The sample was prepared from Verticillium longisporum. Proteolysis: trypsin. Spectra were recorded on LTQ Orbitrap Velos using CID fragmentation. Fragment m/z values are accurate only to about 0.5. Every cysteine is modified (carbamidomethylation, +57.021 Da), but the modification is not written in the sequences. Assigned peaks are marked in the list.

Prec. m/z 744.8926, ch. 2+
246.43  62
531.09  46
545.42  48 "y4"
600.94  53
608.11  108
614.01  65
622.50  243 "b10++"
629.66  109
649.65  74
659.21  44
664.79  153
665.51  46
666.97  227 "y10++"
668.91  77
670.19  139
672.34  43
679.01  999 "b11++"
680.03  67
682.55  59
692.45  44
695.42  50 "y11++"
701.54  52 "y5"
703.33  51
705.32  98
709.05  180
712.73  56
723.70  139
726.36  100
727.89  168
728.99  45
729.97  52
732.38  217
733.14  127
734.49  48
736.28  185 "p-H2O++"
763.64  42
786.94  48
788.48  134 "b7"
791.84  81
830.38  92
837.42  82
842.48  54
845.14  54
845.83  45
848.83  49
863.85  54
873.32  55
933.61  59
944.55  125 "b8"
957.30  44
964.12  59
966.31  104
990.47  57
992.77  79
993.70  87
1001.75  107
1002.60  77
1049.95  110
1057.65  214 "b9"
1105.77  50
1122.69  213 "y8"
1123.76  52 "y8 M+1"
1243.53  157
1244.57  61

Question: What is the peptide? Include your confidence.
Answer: VGPINCFRLWLN [almost certain, 99%]

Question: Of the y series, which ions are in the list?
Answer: y4, y5, y8, y10 and y11.

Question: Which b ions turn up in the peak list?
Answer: b7, b8, b9, b10 and b11.